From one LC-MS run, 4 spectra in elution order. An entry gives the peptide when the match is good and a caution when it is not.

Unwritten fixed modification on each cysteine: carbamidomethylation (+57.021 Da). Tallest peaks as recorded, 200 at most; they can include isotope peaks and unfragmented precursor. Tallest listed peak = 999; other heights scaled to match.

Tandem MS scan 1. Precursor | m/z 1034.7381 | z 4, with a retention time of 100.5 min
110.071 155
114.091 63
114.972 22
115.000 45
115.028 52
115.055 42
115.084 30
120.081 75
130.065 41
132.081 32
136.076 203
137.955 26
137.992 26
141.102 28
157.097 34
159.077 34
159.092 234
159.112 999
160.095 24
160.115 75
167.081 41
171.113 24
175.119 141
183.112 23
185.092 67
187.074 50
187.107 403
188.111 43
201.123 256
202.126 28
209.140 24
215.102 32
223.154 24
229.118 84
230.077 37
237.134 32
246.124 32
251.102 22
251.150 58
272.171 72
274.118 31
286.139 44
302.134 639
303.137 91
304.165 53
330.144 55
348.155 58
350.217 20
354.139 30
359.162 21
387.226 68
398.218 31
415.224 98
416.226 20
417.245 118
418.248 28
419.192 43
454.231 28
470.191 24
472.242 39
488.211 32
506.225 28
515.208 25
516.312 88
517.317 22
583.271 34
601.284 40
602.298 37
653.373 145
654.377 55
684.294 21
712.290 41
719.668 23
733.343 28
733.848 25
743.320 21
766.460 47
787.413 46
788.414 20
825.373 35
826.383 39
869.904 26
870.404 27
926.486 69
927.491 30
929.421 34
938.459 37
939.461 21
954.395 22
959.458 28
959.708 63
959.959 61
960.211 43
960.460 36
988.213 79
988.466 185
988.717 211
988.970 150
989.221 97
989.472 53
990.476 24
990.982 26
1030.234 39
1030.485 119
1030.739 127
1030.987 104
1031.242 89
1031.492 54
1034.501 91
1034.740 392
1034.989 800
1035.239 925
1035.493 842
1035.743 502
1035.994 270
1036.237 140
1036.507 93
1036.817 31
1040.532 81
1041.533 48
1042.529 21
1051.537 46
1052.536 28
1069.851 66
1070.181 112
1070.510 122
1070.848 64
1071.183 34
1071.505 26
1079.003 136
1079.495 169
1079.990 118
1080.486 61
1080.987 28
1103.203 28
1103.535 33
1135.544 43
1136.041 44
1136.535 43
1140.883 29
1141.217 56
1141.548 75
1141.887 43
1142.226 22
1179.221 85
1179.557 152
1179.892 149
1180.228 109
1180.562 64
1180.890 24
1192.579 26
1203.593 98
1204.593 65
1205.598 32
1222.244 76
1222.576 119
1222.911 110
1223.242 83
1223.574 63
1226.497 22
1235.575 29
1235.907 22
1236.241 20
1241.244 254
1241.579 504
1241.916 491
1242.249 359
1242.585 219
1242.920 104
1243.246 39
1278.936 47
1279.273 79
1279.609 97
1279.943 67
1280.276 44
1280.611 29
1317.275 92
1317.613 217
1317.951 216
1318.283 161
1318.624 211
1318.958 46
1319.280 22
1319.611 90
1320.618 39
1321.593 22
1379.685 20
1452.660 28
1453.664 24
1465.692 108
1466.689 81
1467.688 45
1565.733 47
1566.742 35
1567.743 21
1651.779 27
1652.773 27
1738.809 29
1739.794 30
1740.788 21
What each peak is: 110.071 (imm(H)), 120.081 (imm(F)), 136.076 (imm(Y)), 157.097 (internal PS-CO), 159.077 (internal AS), 159.092 (imm(W)), 159.112 (a2), 160.095 (imm(W) isotope), 160.115 (a2 isotope), 167.081 (internal PS-H2O), 171.113 (internal LG), 175.119 (y1), 183.112 (internal VT-H2O), 185.092 (internal PS), 187.107 (b2), 188.111 (b2 isotope), 201.123 (internal VT), 202.126 (internal VT isotope), 209.140 (internal HV-CO), 215.102 (internal VD), 223.154 (internal HI-CO), 229.118 (internal DL), 230.077 (internal DN), 237.134 (internal HV), 246.124 (internal SW-CO), 251.102 (internal SY), 251.150 (internal HI), 274.118 (internal SW), 286.139 (internal DLG), 302.134 (b3), 303.137 (b3 isotope), 304.165 (y2), 330.144 (internal PSY-H2O), 348.155 (internal PSY), 350.217 (internal IHV), 354.139 (internal TN(+0.98)H), 387.226 (a4), 415.224 (b4), 416.226 (b4 isotope), 417.245 (y3), 418.248 (y3 isotope), 419.192 (internal PSYA), 454.231 (b5-H2O), 472.242 (b5), 506.225 (internal PSYAS), 516.312 (y4), 517.317 (y4 isotope), 583.271 (b6-H2O), 601.284 (b6), 602.298 (y9++), 653.373 (y5), 654.377 (y5 isotope), 719.668 (y17+++), 733.343 (y11++), 733.848 (y11++ isotope), 766.460 (y6), 826.383 (y12++), 869.904 (y13++), 870.404 (y13++ isotope), 926.486 (y7), 927.491 (y7 isotope), 929.421 (b9), 959.458 (y32++++), 959.708 (y32++++ isotope), 959.959 (y32++++ 2nd isotope), 960.211 (y32++++ 3rd isotope), 988.213 (y33++++), 988.466 (y33++++ isotope), 988.717 (y33++++ 2nd isotope), 988.970 (y33++++ 3rd isotope), 1030.234 (prec-H2O++++), 1030.485 (b10), 1034.740 (prec++++), 1034.989 (prec++++ isotope), 1035.239 (prec++++ 2nd isotope), 1035.493 (prec++++ 3rd isotope), 1040.532 (y8), 1041.533 (y8 isotope), 1042.529 (y8 2nd isotope), 1069.851 (y26+++), 1070.181 (y26+++ isotope), 1070.510 (y26+++ 2nd isotope), 1070.848 (y26+++ 3rd isotope), 1079.003 (y17++), 1135.544 (y18++), 1136.041 (y18++ isotope), 1136.535 (y18++ 2nd isotope), 1140.883 (y28+++), 1141.217 (y28+++ isotope), 1141.548 (y28+++ 2nd isotope), 1141.887 (y28+++ 3rd isotope), 1179.221 (y29+++), 1179.557 (y29+++ isotope), 1179.892 (y29+++ 2nd isotope), 1180.228 (y29+++ 3rd isotope), 1203.593 (y9), 1204.593 (y9 isotope), 1205.598 (y9 2nd isotope), 1222.244 (y30+++), 1222.576 (y30+++ isotope), 1222.911 (y30+++ 2nd isotope), 1223.242 (y30+++ 3rd isotope), 1241.244 (y31+++), 1241.579 (y31+++ isotope), 1241.916 (y31+++ 2nd isotope), 1242.249 (y31+++ 3rd isotope), 1278.936 (y32+++), 1279.273 (y32+++ isotope), 1279.609 (y32+++ 2nd isotope), 1279.943 (y32+++ 3rd isotope), 1317.275 (y33+++), 1317.613 (y33+++ isotope), 1317.951 (y33+++ 2nd isotope), 1318.283 (y33+++ 3rd isotope), 1465.692 (y11), 1466.689 (y11 isotope), 1467.688 (y11 2nd isotope), 1651.779 (y12), 1652.773 (y12 isotope), 1738.809 (y13)
Proposed sequence: SVDLGEDNVTEQTN(+0.98)HIIIPSYASWFDYNCIHVIER
Confidence in the match: about even
Runners-up: SVDLGEDNVTEQTNHIIIPSYASWFDYNCIHVIER via the M+1 peak [about even]; SVDLGEDN(+0.98)VTEQTNHIIIPSYASWFDYNCIHVIER [less likely]; SVDLGEDNVTEQ(+0.98)TNHIIIPSYASWFDYNCIHVIER [less likely]
Measured neutral mass: 4134.923 Da

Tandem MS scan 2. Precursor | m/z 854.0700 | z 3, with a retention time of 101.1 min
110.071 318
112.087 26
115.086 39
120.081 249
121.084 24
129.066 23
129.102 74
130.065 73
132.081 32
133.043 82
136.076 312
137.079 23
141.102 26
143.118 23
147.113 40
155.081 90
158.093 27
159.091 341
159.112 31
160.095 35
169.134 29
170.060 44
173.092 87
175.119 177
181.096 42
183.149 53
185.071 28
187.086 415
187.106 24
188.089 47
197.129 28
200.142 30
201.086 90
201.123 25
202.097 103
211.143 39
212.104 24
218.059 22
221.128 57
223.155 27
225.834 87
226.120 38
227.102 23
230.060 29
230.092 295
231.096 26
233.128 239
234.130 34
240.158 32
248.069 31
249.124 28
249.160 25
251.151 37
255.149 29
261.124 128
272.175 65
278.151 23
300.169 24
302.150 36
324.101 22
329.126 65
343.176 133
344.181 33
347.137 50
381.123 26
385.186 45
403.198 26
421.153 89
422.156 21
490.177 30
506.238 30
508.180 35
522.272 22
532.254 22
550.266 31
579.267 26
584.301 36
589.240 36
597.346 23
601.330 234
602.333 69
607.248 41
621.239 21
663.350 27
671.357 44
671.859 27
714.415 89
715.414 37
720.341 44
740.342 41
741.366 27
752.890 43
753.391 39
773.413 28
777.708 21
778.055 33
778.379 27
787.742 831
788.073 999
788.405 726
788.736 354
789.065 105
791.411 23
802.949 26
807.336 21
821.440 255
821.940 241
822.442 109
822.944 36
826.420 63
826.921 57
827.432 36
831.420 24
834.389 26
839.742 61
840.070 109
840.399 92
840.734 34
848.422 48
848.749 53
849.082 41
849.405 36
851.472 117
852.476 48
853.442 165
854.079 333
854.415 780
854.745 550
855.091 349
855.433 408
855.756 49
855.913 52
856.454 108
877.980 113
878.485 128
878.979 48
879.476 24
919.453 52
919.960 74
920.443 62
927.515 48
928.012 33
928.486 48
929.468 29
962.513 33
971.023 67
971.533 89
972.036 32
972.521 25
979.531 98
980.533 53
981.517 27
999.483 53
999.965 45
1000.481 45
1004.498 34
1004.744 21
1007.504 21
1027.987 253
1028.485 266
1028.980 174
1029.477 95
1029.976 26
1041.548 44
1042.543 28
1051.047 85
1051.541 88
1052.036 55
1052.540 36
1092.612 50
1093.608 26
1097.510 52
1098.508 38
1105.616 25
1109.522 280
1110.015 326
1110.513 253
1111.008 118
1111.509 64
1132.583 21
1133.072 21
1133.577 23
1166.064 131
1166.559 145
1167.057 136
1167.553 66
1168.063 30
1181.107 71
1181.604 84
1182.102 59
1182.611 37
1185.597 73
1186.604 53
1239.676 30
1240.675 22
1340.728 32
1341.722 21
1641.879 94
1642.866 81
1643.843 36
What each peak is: 110.071 (imm(H)), 112.087 (imm(R-NH3)), 120.081 (imm(F)), 121.084 (imm(F) isotope), 133.043 (imm(C(cam))), 136.076 (imm(Y)), 137.079 (imm(Y) isotope), 158.093 (y1-NH3), 159.091 (imm(W)), 160.095 (imm(W) isotope), 175.119 (y1), 202.097 (a1), 230.092 (b1), 231.096 (b1 isotope), 343.176 (b2), 344.181 (b2 isotope), 381.123 (internal YGC), 506.238 (b3), 584.301 (y10-H2O++), 597.346 (y5), 671.357 (y11++), 671.859 (y11++ isotope), 752.890 (y12++), 753.391 (y12++ isotope), 777.708 (y18+++), 826.420 (y13++), 826.921 (y13++ isotope), 919.453 (y14++), 919.960 (y14++ isotope), 999.483 (y15++), 1027.987 (y16++), 1028.485 (y16++ isotope), 1028.980 (y16++ 2nd isotope), 1029.477 (y16++ 3rd isotope), 1109.522 (y17++), 1110.015 (y17++ isotope), 1110.513 (y17++ 2nd isotope), 1111.008 (y17++ 3rd isotope), 1166.064 (y18++), 1166.559 (y18++ isotope), 1167.057 (y18++ 2nd isotope), 1167.553 (y18++ 3rd isotope), 1185.597 (y10), 1186.604 (y10 isotope)
Proposed sequence: (+43.01)-WLYGCWFYRPNETFHLATR
Confidence in the match: highly likely
Formula: C121H162N32O29S
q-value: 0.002
Measured neutral mass: 2559.188 Da

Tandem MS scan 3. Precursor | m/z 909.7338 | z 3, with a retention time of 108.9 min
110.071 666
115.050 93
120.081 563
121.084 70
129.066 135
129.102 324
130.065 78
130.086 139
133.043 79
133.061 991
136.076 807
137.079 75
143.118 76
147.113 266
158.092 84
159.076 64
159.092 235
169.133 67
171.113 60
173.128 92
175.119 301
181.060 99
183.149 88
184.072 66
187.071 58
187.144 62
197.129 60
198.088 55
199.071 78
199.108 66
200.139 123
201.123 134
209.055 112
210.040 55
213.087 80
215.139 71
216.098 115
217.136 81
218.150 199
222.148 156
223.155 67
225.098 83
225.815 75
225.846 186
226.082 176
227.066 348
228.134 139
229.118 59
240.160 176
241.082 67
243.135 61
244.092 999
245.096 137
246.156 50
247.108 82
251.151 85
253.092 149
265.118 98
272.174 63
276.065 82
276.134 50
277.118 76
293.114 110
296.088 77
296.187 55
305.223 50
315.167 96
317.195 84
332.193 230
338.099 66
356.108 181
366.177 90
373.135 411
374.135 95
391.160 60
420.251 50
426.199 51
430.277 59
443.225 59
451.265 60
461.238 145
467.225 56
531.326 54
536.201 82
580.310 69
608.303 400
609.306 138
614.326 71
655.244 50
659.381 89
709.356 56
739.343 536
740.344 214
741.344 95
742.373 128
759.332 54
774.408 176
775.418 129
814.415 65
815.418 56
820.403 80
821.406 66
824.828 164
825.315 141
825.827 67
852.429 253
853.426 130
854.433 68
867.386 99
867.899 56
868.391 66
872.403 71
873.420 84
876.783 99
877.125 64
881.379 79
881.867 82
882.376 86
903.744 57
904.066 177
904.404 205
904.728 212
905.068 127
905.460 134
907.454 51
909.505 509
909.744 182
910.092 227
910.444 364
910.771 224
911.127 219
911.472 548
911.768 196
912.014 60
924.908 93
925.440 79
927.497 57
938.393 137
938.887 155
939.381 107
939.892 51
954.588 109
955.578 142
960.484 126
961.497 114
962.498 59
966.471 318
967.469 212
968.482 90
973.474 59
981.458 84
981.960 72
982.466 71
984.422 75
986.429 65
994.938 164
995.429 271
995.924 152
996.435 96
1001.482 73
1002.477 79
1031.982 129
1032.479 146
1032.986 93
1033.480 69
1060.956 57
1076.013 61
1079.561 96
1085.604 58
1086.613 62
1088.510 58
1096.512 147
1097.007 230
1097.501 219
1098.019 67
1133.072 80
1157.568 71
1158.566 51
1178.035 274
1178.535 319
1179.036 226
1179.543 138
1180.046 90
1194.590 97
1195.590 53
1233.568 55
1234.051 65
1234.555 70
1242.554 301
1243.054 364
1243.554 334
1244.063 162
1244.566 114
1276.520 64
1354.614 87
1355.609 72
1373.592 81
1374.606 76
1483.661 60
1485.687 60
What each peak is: 110.071 (imm(H)), 120.081 (imm(F)), 121.084 (imm(F) isotope), 129.102 (y1-H2O), 130.086 (y1-NH3), 133.043 (imm(C(cam))), 136.076 (imm(Y)), 137.079 (imm(Y) isotope), 147.113 (y1), 187.144 (internal TL-CO), 197.129 (internal TL-H2O), 200.139 (y2-H2O), 201.123 (y2-NH3), 215.139 (internal TL), 216.098 (a2), 218.150 (y2), 223.155 (internal HL-CO), 225.098 (internal DH-CO), 226.082 (b2-H2O), 227.066 (b2-NH3), 228.134 (internal LN), 229.118 (internal LD), 243.135 (internal LE), 244.092 (b2), 245.096 (b2 isotope), 251.151 (internal HL), 253.092 (internal DH), 265.118 (internal EY-CO), 276.065 (internal CD), 277.118 (internal FE), 293.114 (internal EY), 315.167 (y3-NH3), 332.193 (y3), 356.108 (b3-NH3), 366.177 (internal LDH), 373.135 (b3), 374.135 (b3 isotope), 391.160 (internal FEN), 443.225 (y4-H2O), 461.238 (y4), 467.225 (internal TLDH), 536.201 (b4), 608.303 (y5), 609.306 (y5 isotope), 739.343 (y6), 740.344 (y6 isotope), 741.344 (y6 2nd isotope), 824.828 (b13++), 852.429 (y7), 853.426 (y7 isotope), 854.433 (y7 2nd isotope), 881.379 (b14++), 903.744 (prec-H2O+++), 904.066 (prec-NH3+++), 904.404 (prec-NH3+++ isotope), 924.908 (y15++), 938.393 (b15++), 938.887 (b15++ isotope), 939.381 (b15++ 2nd isotope), 966.471 (y8), 967.469 (y8 isotope), 981.458 (y16++), 981.960 (y16++ isotope), 982.466 (y16++ 2nd isotope), 986.429 (b16-NH3++), 994.938 (b16++), 1031.982 (y17++), 1032.479 (y17++ isotope), 1032.986 (y17++ 2nd isotope), 1033.480 (y17++ 3rd isotope), 1079.561 (y9), 1096.512 (y18++), 1097.007 (y18++ isotope), 1097.501 (y18++ 2nd isotope), 1178.035 (y19++), 1178.535 (y19++ isotope), 1179.036 (y19++ 2nd isotope), 1179.543 (y19++ 3rd isotope), 1194.590 (y10), 1195.590 (y10 isotope), 1233.568 (y20-H2O++), 1234.051 (y20-NH3++), 1234.555 (y20-NH3++ isotope), 1242.554 (y20++), 1243.054 (y20++ isotope), 1243.554 (y20++ 2nd isotope), 1244.063 (y20++ 3rd isotope), 1354.614 (y11), 1355.609 (y11 isotope), 1373.592 (b11), 1374.606 (b11 isotope), 1483.661 (y12)
Proposed sequence: N(+0.98)QEYETLDHLECDLNLMFENAK
Confidence in the match: highly likely
Runners-up: NQ(+0.98)EYETLDHLECDLNLMFENAK [less likely]
Formula: C116H175N29O43S2
Measured neutral mass: 2726.180 Da

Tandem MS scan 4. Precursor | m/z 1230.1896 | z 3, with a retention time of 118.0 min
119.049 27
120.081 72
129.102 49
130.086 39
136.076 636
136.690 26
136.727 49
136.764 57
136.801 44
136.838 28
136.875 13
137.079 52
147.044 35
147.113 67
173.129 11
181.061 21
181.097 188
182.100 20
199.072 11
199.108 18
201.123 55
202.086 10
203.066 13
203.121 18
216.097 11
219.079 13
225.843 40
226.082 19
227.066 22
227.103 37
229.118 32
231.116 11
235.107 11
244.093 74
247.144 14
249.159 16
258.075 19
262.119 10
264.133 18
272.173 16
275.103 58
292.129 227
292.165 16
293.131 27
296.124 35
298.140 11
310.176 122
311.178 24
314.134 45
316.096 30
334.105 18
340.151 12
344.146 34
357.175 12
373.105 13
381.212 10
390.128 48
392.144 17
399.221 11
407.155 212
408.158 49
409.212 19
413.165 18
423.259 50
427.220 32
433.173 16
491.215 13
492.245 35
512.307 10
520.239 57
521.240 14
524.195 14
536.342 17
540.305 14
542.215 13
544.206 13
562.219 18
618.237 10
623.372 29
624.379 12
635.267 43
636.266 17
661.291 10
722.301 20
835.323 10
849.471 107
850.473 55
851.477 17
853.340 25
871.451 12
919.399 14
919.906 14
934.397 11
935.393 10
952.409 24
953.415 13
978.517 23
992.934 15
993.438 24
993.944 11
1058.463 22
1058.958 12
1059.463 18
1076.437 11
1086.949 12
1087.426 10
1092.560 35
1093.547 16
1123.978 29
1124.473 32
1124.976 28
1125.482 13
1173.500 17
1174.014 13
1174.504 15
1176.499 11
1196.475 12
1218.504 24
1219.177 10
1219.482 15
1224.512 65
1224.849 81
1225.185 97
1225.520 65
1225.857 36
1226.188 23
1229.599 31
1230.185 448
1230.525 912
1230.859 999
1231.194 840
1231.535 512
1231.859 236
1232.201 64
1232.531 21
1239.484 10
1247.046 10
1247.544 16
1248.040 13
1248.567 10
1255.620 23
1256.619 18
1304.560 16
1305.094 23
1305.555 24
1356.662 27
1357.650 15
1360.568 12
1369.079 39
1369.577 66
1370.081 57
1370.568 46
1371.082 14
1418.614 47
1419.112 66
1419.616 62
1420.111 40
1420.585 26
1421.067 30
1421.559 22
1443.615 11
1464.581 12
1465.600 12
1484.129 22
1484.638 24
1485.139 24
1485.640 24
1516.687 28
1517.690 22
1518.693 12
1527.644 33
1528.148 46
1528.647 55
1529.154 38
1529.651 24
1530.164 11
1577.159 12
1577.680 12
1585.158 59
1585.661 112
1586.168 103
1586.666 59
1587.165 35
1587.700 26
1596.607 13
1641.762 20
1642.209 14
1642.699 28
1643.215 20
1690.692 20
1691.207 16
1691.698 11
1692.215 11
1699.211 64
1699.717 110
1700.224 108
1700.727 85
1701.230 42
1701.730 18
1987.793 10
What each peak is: nothing assigned
Proposed sequence: unknown
Measured neutral mass: 3687.547 Da

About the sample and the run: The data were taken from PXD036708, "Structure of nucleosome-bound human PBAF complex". Species sampled: Homo sapiens. The sample: strain: Expi293F; material: purified recombinant PBAF complex bound to acetylated nucleosome; treatment: DSS cross-linking with ADP-BeF3. Cleavage enzyme: trypsin. Fragmentation: HCD; instrument: Q Exactive.